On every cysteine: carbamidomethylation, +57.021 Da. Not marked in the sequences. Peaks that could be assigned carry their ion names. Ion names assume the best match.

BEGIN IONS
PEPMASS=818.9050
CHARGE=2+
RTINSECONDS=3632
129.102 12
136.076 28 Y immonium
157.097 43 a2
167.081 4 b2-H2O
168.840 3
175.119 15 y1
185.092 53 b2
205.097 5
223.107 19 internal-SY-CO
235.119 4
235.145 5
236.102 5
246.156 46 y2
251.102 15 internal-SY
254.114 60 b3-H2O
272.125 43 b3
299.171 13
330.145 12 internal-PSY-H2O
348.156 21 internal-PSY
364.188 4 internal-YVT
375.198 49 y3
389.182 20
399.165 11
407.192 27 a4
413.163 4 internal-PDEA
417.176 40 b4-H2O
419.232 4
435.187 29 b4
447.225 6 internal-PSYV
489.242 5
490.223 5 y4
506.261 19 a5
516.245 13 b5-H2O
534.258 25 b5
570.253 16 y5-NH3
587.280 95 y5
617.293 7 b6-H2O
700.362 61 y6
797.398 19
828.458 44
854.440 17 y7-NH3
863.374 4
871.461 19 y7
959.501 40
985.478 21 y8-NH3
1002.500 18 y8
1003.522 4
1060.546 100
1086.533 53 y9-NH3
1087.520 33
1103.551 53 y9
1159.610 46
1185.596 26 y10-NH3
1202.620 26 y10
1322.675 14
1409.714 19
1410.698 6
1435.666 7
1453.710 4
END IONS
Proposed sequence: SPSYVTMK(carb)LPDEAR
Match confidence: 90%
Not ruled out: none close
Theoretical neutral mass: 1635.7927 Da; Error: +1.7 ppm; Share of listed intensity explained: 70%; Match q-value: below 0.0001; From protein: Reelin (DPMN_131701, A0A9D4FR46); Protein's organism: Dreissena polymorpha; Residues the ladder does not order: S1-P2

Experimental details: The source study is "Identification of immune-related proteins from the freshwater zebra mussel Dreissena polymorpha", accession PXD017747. Taxon: Dreissena polymorpha. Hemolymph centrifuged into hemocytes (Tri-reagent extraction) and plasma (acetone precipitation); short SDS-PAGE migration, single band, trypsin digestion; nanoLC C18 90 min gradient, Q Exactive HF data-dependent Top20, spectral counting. The digest was prepared with trypsin. Spectra from Q Exactive HF.